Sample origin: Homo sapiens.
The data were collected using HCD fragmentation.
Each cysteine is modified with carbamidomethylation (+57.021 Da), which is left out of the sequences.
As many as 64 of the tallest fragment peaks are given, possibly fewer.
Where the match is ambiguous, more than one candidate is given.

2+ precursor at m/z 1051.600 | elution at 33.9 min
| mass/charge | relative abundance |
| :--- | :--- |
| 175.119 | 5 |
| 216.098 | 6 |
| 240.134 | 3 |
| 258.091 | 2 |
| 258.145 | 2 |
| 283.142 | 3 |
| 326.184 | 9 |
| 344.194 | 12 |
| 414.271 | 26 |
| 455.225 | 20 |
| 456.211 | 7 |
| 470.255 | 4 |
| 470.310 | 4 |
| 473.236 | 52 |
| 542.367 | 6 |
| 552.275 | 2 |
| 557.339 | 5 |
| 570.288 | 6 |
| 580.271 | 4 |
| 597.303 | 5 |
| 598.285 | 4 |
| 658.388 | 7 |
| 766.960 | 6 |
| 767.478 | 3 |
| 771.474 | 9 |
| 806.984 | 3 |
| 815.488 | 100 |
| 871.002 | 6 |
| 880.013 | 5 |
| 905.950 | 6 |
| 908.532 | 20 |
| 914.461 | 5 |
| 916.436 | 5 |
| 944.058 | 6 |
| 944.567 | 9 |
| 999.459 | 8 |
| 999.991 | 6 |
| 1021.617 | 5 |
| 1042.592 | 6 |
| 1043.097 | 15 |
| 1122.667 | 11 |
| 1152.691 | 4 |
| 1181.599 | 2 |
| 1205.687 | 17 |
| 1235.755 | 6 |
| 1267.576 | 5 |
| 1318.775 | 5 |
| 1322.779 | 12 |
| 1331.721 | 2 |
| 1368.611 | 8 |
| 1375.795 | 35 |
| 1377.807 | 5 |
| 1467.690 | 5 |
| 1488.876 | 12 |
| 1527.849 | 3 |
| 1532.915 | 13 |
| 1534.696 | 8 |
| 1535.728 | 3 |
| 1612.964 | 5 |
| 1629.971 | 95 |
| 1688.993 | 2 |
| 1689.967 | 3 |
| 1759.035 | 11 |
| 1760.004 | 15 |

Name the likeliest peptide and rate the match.
1) NTKEPPLSLTIHLTSPVVR [0.99]

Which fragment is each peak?
y1+ at 175.12, y4+ at 470.31, y5+ at 557.34, y6+ at 658.39, y7+ at 771.47, y8+ at 908.53, y9+ at 1021.62, y10+ at 1122.67, y11+ at 1235.76, y12+ at 1322.78, y14+ at 1532.92, y14++ at 766.96, y15+ at 1629.97, y15++ at 815.49, y16++ at 880.01, y17++ at 944.06, b2+ at 216.10, b3+ at 344.19, b4+ at 473.24, b5+ at 570.29, y16-H2O++ at 871.00, b3-H2O+ at 326.18, b4-H2O+ at 455.23, b4-NH3+ at 456.21, b5-H2O+ at 552.28, b14-H2O+ at 1527.85, prec-H2O++ at 1042.59, prec-NH3++ at 1043.10, internal KE-H2O at 240.13, internal KE at 258.15, y17++ iso1 at 944.57

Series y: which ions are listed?
y1, y4, y5, y6, y7, y8, y9, y10, y11, y12, y14, y15, y16 and y17.

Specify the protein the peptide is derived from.
Interleukin enhancer-binding factor 3 (ILF3, Q12906), residues 159 to 177.